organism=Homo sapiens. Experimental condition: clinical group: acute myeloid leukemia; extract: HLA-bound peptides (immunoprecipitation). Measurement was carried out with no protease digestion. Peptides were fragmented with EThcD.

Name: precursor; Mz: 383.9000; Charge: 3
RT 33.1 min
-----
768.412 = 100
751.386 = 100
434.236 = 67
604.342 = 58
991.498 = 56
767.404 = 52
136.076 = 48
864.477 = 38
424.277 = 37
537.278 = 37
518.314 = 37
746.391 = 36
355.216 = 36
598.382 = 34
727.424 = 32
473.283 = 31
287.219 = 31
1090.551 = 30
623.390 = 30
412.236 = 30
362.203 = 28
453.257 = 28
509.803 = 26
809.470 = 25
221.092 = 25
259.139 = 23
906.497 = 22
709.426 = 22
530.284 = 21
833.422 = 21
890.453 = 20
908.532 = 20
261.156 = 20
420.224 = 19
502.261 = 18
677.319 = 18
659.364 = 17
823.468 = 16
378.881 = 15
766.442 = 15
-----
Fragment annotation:
| m/z | ion |
|---|---|
| 598.382 | z5 |
| 727.424 | z6 |
| 864.477 | z7 |
| 453.257 | b7++ |
| 509.803 | b8++ |
| 287.219 | c2 |
| 424.277 | c3 |
| 709.426 | c5 |
| 355.216 | c5++ |
| 823.468 | c6 |
| 412.236 | c6++ |
| 518.314 | c8++ |
Candidate: IRHERNVIL
ID confidence: confident, 99%
Other candidates: -
Chemical formula: C50H88N18O13
Calculated monoisotopic mass: 1148.6778 Da
Precursor error: +0.3 ppm
Intensity explained: 27%
Bonds covered: 7 of 8
Precursor neutral mass: 1148.678 Da
Stretches of unproven order: I1-R2